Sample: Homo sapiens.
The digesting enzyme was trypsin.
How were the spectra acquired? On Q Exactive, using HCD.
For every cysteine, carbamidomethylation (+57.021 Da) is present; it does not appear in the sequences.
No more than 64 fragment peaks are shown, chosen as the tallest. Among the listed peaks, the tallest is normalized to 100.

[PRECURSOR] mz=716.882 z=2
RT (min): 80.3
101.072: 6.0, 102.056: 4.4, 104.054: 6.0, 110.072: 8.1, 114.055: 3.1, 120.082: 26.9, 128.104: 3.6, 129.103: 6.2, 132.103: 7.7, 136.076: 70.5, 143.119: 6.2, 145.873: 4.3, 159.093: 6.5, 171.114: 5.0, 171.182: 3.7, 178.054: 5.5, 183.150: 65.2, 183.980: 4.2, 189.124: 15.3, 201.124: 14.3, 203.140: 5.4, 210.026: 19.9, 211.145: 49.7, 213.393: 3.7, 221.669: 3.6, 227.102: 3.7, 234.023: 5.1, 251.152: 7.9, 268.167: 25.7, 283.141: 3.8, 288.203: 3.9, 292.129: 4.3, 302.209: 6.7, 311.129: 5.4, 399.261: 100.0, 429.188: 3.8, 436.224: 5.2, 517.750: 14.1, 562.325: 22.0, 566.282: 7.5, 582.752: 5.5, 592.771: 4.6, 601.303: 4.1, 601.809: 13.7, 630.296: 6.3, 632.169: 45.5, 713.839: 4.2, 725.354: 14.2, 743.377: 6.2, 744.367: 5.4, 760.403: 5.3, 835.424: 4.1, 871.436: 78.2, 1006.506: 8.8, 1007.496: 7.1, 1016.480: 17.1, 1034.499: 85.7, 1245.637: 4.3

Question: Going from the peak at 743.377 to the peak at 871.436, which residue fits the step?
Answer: A difference of 128.059 is observed; it matches glutamine (Q), residue mass 128.059.

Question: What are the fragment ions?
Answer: {"132.10": "y1", "189.12": "y2", "302.21": "y3", "399.26": "y4", "562.33": "y5", "251.15": "b2", "630.30": "b5", "743.38": "b6", "871.44": "b7", "436.22": "b7++", "1034.50": "b8", "517.75": "b8++", "566.28": "b9++", "171.11": "y2-H2O", "725.35": "b6-H2O", "1016.48": "b8-H2O", "1006.51": "a8", "183.15": "internal PI-CO", "211.15": "internal PI", "268.17": "internal PIG", "292.13": "internal QY", "101.07": "imm. Q", "110.07": "imm. H", "136.08": "imm. Y"}

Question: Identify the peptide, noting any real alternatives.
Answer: HLYDTLQYPIGL, very high

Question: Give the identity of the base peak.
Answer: The peak at m/z 399.261 is the ion y4, which here means the last 4 residues (PIGL), charge 1+.

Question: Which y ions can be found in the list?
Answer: y1, y2, y3, y4 and y5.

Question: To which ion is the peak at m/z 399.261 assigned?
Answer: The identity of the m/z 399.261 peak is y4: the last 4 residues (PIGL), charge 1+.

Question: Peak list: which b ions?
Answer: b2, b5, b6, b7, b8 and b9.